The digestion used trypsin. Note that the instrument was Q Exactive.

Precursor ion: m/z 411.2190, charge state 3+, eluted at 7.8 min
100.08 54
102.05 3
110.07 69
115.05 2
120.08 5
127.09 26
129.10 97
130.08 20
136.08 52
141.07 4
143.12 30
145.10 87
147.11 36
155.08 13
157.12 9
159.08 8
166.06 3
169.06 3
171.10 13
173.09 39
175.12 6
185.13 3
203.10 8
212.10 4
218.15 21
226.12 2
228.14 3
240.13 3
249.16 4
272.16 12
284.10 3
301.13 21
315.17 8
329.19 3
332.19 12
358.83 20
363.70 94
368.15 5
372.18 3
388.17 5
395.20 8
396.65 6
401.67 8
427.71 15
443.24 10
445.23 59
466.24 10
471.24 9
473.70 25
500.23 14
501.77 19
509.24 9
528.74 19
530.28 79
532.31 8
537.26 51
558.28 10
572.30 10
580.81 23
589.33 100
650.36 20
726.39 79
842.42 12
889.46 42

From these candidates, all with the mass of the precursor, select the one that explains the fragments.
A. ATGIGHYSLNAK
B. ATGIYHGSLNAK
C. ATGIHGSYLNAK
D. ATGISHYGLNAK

Candidate B: ATGIYHGSLNAK.

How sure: high
Matched peaks:
y1-18 129.10
y1-17 130.08
Y immonium 136.08
TG-18 internal 141.07
a2 145.10
y1 147.11
TG internal 159.08
b2 173.09
b3-18 212.10
y2 218.15
LN internal 228.14
TGI internal 272.16
YH internal 301.13
y3-17 315.17
y3 332.19
y7^2 363.70
y8^2 445.23
GIYH internal 471.24
y9^2 501.77
y10^2 530.28
y5 532.31
y6-17 572.30
y11^2 580.81
y6 589.33
y7 726.39
y8 889.46